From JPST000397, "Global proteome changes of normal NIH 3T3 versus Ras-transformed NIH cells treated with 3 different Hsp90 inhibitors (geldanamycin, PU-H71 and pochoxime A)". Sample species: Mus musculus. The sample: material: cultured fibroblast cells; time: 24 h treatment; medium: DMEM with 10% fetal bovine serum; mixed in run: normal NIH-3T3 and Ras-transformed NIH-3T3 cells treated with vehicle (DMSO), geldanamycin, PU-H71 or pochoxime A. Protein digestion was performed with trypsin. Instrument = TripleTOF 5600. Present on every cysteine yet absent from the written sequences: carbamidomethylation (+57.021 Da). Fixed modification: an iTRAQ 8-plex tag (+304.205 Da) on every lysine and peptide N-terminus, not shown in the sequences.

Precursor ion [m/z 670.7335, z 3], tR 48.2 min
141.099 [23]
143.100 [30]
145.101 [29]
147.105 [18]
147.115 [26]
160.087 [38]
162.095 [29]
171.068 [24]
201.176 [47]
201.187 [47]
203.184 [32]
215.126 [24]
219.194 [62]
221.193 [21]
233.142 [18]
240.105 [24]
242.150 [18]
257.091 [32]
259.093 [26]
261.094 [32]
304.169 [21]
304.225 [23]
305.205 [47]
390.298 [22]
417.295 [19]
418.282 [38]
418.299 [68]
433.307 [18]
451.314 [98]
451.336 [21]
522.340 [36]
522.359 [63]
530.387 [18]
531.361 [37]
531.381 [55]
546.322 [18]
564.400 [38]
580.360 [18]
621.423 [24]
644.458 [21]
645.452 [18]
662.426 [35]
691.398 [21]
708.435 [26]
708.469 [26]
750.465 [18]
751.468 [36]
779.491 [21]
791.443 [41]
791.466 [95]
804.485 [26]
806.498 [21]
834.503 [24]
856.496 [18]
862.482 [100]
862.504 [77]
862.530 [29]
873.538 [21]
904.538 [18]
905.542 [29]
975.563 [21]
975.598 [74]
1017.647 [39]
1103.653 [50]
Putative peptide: IIMEAIQQASVAK
Confidence: secure
Molecular formula: C75[13C]14H156N22[15N]2O25S; Precursor mass error: -0.9 ppm; Intensity explained: 33%; Bond coverage: 12 of 12; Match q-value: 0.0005; From protein: Polyribonucleotide nucleotidyltransferase 1, mitochondrial (Pnpt1, Q8K1R3)
Identified fragments:
- a1, 390.298
- b1, 418.299
- y1-H2O, 433.307
- y1, 451.314
- y2, 522.359
- b2, 531.381
- y3, 621.423
- b3, 662.426
- y4, 708.469
- y5, 779.491
- b4, 791.466
- b5, 862.504
- b6, 975.598
- b7, 1103.653